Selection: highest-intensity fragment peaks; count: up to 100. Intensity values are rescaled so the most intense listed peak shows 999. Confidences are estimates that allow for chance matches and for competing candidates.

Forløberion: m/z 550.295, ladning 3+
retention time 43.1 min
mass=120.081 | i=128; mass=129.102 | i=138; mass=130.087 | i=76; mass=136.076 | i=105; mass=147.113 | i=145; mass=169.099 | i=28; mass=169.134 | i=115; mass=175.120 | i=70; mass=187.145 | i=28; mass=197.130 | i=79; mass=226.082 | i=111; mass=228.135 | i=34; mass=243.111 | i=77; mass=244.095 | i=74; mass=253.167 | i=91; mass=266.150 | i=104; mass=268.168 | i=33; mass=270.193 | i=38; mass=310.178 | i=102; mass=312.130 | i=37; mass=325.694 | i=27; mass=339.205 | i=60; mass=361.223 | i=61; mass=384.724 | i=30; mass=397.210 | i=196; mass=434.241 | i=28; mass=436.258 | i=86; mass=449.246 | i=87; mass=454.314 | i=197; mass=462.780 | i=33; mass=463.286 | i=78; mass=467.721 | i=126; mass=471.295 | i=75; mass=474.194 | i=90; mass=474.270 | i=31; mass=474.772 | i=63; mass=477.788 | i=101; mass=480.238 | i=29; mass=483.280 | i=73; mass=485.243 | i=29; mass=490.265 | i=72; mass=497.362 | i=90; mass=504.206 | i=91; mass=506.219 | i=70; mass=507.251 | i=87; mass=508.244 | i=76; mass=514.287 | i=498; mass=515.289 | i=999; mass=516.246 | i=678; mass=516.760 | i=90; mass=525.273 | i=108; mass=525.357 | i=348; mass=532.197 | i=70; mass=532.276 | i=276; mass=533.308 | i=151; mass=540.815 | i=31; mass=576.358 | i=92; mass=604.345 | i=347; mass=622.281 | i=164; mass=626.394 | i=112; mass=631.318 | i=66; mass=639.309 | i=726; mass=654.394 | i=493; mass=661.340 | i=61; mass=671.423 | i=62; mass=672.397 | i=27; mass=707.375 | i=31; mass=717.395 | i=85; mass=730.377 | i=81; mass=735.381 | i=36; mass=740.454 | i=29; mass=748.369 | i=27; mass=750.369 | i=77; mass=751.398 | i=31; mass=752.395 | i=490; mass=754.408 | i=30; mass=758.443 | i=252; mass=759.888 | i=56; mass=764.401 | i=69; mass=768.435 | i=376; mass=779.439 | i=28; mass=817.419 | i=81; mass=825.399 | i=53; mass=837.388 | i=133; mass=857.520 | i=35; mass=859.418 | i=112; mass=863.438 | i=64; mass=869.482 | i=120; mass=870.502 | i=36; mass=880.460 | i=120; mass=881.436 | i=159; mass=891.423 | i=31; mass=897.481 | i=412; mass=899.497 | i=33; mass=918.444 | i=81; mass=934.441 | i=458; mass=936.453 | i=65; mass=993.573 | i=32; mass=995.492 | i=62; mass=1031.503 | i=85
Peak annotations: y1 (147.11), y2 (310.18), y3 (397.21), y4 (525.27), y5 (639.31), y6 (752.40), y7 (881.44), y8 (995.49), b2 (270.19), b4 (454.31), b5 (525.36), b6 (654.39), b7 (768.44), b7^2 (384.72), b8 (897.48), b8^2 (449.25), y1-H2O (129.10), y1-NH3 (130.09), y4-H2O (507.25), y4-NH3 (508.24), y5-NH3 (622.28), y6-NH3 (735.38), y7-H2O (863.44), y13-NH3^2 (759.89), b2-NH3 (253.17), b8-NH3 (880.46), b12-H2O^2 (661.34), a8 (869.48), imm(Y) (136.08)
Potential peptides:
#1 LRIAAENELNQSYK: 0.99
Explained intensity: 40%
Bonds covered: 11 of 13
Residues whose order the peaks leave open: L1-R2, I3-A4

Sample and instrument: The sample was obtained from Homo sapiens. The sample: strain: U2OS; treatment: hydroxyurea; time: 24 h; extract: His10-SUMO-2 conjugate purification (denaturing). Proteins were proteolysed with trypsin. These are HCD spectra.